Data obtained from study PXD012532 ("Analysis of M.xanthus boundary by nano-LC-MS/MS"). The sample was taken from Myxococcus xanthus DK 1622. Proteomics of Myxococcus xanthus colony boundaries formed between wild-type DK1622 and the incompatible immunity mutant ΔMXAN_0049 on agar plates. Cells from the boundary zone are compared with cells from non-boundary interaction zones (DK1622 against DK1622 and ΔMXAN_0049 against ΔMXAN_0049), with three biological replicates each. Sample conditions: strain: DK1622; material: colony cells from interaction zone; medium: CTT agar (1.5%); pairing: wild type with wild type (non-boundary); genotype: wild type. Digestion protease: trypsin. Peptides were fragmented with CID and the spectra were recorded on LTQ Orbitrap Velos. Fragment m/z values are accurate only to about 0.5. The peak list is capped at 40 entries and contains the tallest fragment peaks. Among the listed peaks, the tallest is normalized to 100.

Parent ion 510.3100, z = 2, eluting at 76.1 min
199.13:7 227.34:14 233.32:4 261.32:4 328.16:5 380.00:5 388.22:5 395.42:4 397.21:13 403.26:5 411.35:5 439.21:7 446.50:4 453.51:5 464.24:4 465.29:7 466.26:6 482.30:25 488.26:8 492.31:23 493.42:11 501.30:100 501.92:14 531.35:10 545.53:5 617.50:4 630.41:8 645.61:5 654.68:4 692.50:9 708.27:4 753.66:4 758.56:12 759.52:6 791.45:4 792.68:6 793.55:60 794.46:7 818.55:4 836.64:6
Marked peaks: {"y4": 446.50, "y5 +V": 545.53, "y6 +F": 692.50, "y7 +T": 793.55, "y7 2+": 397.21, "b2 +LL": 227.34, "b6": 645.61, "b7 +I": 758.56, "a6": 617.50, "p-H2O 2+": 501.30, "b7 iso1": 759.52, "y7 iso1": 794.46}
Putative IDs: {"LLTFVAIDK": 0.99}
Formula: C49H82N10O13 | Calculated monoisotopic mass: 1018.6063 Da | Precursor mass error: -0.8 ppm | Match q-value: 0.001 | Taxon: Myxococcus xanthus | Neutral mass: 1018.605 Da | Specificity: one end was not made by the enzyme | Residues the ladder does not order: D8-K9